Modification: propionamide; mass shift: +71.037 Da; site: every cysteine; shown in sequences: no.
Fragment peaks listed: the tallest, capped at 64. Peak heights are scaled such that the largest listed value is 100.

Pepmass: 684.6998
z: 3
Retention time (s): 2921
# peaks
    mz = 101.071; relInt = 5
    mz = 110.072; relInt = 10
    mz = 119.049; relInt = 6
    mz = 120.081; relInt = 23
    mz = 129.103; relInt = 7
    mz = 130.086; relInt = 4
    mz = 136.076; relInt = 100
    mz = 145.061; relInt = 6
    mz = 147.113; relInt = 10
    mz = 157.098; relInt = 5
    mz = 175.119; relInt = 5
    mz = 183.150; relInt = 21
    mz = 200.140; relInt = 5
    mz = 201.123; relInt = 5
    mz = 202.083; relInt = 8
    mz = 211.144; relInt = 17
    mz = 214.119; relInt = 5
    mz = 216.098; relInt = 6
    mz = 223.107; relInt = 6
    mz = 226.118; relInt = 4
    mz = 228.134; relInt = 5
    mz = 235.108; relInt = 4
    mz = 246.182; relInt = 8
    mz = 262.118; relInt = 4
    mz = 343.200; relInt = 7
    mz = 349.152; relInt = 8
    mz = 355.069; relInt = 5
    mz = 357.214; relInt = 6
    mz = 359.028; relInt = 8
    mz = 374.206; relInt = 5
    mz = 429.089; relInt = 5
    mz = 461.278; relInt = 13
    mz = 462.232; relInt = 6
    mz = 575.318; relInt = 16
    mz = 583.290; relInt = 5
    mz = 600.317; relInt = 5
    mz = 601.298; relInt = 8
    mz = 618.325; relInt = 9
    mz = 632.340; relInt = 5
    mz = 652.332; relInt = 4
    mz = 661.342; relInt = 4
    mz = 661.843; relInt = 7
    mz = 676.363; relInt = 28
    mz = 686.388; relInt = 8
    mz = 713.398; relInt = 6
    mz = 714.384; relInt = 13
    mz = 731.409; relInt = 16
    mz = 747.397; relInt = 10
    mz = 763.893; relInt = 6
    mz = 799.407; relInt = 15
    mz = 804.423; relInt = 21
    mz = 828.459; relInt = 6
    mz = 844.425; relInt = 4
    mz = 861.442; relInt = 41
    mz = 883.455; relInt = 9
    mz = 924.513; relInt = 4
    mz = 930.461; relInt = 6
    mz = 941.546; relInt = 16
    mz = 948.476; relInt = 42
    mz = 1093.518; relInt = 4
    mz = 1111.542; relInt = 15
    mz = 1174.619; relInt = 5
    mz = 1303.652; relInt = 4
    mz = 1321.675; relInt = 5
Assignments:
Q immonium 101.071
F immonium 120.081
a_2 129.103
y_1-NH3 130.086
Y immonium 136.076
internal SG 145.061
y_1 147.113
b_2 157.098
internal LP-CO 183.150
internal NL-CO 200.140
internal IS 201.123
internal NS 202.083
internal LP 211.144
internal TN 216.098
internal NL 228.134
internal SF 235.108
y_2 246.182
internal FN 262.118
internal SFN 349.152
b_4 357.214
y_7++ 374.206
internal ISFN 462.232
y_5 575.318
b_6-H2O 600.317
b_6-NH3 601.298
b_6 618.325
y_13-H2O++ 652.332
y_13++ 661.342
y_13++ M+1 661.843
y_6 676.363
b_7-H2O 713.398
b_7-NH3 714.384
b_7 731.409
y_7 747.397
y_8 804.423
b_8 828.459
y_9-NH3 844.425
y_9 861.442
b_9-NH3 924.513
y_10-H2O 930.461
b_9 941.546
y_10 948.476
y_11-H2O 1093.518
y_11 1111.542
b_11-NH3 1174.619
y_13 1321.675
Best match: VGISFNLPLYSGGATNSQVK, 50%; alternatively VGLSFNLPLYSGGATNSQVK, 50%
The sequence fits with Ile and with Leu.

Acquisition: Proteins were subjected to digestion with trypsin. Data were collected on Q Exactive.